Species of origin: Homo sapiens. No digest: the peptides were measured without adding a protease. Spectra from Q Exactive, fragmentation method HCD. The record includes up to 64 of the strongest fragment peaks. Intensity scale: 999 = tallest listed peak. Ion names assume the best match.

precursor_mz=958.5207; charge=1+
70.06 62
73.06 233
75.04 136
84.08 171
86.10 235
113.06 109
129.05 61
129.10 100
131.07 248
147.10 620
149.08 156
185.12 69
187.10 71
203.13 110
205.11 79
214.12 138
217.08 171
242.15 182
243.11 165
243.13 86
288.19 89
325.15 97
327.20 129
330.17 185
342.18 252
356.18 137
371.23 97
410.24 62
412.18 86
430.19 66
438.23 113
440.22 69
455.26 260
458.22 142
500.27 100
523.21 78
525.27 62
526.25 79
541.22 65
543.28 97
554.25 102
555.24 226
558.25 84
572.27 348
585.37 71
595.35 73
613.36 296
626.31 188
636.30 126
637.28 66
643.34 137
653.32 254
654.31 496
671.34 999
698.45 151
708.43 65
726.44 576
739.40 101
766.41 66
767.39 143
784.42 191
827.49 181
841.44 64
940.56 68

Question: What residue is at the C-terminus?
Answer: Valine, written V.

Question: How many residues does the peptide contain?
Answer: Length: 9 residues.

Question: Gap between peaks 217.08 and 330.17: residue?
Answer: The interval measures 113.09 and matches leucine or isoleucine (L/I), residue mass 113.08.

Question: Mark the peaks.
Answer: 288.19 y3; 217.08 b2; 330.17 b3; 458.22 b4; 572.27 b5; 671.34 b6; 784.42 b7; 841.44 b8; 440.22 b4-H2O; 554.25 b5-H2O; 555.24 b5-NH3; 653.32 b6-H2O; 654.31 b6-NH3; 766.41 b7-H2O; 767.39 b7-NH3; 643.34 a6; 327.20 internal NVL; 342.18 internal QNV; 455.26 internal IQNV; 86.10 immonium L/I

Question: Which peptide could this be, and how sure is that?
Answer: SEIQNVLGV
Assignment confidence: confident, 99%
Likely co-fragmented peptide: GEQPITLSI, 1+, precursor 957.53. Ions: 412.18 b4; 525.27 b5; 626.31 b6; 739.40 b7